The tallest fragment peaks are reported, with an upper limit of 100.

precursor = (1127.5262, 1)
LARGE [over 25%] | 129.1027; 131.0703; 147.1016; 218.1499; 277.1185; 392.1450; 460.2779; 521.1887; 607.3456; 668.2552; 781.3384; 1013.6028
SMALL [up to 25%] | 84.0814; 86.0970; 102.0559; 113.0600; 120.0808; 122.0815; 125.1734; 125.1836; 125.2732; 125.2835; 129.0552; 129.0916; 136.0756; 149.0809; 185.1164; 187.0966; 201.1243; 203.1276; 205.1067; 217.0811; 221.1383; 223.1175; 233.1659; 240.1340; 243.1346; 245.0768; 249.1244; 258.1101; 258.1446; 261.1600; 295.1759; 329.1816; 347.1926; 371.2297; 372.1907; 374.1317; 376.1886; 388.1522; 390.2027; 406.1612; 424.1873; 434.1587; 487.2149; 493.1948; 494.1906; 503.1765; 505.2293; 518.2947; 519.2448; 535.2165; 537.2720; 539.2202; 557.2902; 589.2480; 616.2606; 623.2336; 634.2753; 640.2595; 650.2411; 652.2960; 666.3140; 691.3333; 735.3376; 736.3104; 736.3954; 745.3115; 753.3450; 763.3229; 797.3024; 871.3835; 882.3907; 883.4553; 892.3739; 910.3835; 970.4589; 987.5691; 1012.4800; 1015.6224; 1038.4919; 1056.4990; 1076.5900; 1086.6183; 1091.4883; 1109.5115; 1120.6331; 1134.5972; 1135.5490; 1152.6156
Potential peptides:
1. DEFEFLEKA: 99%
Chemical formula: C52H74N10O18; Calculated mass: 1126.5183 Da; Matched intensity: 50%; Bond coverage: 6 of 8; Protein match: E3 ubiquitin/ISG15 ligase TRIM25 (TRIM25, Q14258); Position in protein: 303-311; Neutral mass: 1126.519 Da
Assignments:
  521.1887 b4
  668.2552 b5
  781.3384 b6
  607.3456 y5
  392.1450 b3
  460.2779 y4
  218.1499 y2
  424.1873 int FEF
  910.3835 b7
  245.0768 b2
  347.1926 y3
  390.2027 int EFL
  640.2595 a5
  120.0808 Imm-F
  86.0970 Imm-L/I
  1109.5115 prec-H2O
  503.1765 b4-H2O
  763.3229 b6-H2O
  371.2297 int LEK
  883.4553 y7
  329.1816 y3-H2O
  650.2411 b5-H2O
  753.3450 a6
  84.0814 Imm-K-NH3
  493.1948 a4
  519.2448 int EFLE
  406.1612 int EFE
  882.3907 a7
  372.1907 int EFL-H2O
  518.2947 int FLEK
  892.3739 b7-H2O
  217.0811 a2
  537.2720 int FEFL
  388.1522 int EFE-H2O
  102.0559 Imm-E

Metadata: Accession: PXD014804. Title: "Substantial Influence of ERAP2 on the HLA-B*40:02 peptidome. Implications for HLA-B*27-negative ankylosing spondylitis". The sample was sourced from Homo sapiens. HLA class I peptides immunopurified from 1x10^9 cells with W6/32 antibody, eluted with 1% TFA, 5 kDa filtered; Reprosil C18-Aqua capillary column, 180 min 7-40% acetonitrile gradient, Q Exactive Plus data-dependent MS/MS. Sample conditions: strain: HMy2.C1R transfected with HLA-B*40:02; material: B lymphoblastoid cells; extract: HLA class I-bound peptides (W6/32 immunoaffinity, acid elution). The peptides were not produced by a protease digestion step. How were the ions fragmented? By HCD.